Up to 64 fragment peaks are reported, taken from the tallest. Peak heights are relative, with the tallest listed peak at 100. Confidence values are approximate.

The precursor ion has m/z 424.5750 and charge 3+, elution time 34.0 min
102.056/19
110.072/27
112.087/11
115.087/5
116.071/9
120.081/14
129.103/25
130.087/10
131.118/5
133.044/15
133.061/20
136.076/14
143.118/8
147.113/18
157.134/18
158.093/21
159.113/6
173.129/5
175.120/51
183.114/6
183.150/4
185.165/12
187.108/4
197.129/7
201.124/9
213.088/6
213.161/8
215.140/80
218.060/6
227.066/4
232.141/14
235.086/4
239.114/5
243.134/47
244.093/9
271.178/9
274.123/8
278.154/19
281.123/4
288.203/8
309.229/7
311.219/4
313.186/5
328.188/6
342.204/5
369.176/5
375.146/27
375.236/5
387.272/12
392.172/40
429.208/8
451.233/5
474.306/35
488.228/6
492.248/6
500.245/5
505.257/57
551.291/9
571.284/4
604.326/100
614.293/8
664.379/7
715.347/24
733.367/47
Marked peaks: 175.120 (y1 +R); 288.203 (y2 +L); 387.272 (y3 +V); 474.306 (y4 +S); 429.208 (b4); 500.245 (b5 +A); 571.284 (b6 +A); 158.093 (y1-NH3); 271.178 (y2-NH3); 112.087 (imm(R-NH3))
Matches:
1. KDNAAANLSVLR 99%
Formula: C53H94N18O18
Measured neutral mass: 1270.703 Da
Further peaks fit a co-eluting peptide: LEVLC[+57.0215]GR [z=2] - 232.141 (y2); 243.134 (b2); 342.204 (b3); 392.172 (y3); 505.257 (y4); 604.326 (y5); 733.367 (y6)

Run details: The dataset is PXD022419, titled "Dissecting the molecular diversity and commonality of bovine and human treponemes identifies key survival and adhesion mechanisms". The sample: organism: Treponema sp. T19; material: cell pellet. enzyme=trypsin. The peptides were measured on Q Exactive.